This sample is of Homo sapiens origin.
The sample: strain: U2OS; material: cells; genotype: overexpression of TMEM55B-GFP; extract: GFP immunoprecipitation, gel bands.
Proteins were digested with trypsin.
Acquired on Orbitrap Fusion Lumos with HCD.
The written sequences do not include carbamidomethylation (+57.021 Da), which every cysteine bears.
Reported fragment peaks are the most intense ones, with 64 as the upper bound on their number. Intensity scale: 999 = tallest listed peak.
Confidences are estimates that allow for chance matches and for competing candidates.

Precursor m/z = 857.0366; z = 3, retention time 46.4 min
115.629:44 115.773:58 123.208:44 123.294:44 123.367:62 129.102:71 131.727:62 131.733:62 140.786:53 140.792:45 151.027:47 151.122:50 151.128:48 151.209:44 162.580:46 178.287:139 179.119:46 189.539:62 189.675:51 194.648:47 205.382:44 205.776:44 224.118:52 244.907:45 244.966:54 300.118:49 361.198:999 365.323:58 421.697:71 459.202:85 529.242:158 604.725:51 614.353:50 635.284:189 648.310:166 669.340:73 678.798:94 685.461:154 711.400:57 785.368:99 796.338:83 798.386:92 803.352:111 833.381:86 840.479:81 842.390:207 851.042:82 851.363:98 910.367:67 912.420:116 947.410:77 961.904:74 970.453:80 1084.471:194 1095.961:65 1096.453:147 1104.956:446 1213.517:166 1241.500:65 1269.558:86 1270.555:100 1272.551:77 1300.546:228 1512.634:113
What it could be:
  (+42.01)-MERPLENGDESPDSQGHATDWR (firm)
Monoisotopic mass: 2568.0935 Da
Precursor error: -2.2 ppm
Cleavages seen: 13 of 21
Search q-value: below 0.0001
Species: Homo sapiens
Neutral mass: 2568.088 Da
Order not shown by the fragments: M1-R3, P4-L5, G8-D9, P12-D13, A18-D20, W21-R22
Assignments:
115.629 44 unknown
115.773 58 unknown
123.208 44 unknown
123.294 44 unknown
123.367 62 unknown
129.102 71 unknown
131.727 62 unknown
131.733 62 unknown
140.786 53 unknown
140.792 45 unknown
151.027 47 unknown
151.122 50 unknown
151.128 48 unknown
151.209 44 unknown
162.580 46 unknown
178.287 139 unknown
179.119 46 unknown
189.539 62 unknown
189.675 51 unknown
194.648 47 unknown
205.382 44 unknown
205.776 44 unknown
224.118 52 unknown
244.907 45 unknown
244.966 54 unknown
300.118 49 internal SPD
361.198 999 y2
365.323 58 unknown
421.697 71 y7++
459.202 85 b3
529.242 158 y9++
604.725 51 unknown
614.353 50 unknown
635.284 189 y11++
648.310 166 y5
669.340 73 b5
678.798 94 y12++
685.461 154 unknown
711.400 57 unknown
785.368 99 y6
796.338 83 unknown
798.386 92 b6
803.352 111 unknown
833.381 86 unknown
840.479 81 unknown
842.390 207 y7
851.042 82 p-H2O+++
851.363 98 p-NH3+++
910.367 67 unknown
912.420 116 b7
947.410 77 unknown
961.904 74 unknown
970.453 80 y8
1084.471 194 b9
1095.961 65 b20-H2O++
1096.453 147 b20-NH3++
1104.956 446 b20++
1213.517 166 b10
1241.500 65 unknown
1269.558 86 y11
1270.555 100 y11 isotope
1272.551 77 a11
1300.546 228 b11
1512.634 113 b13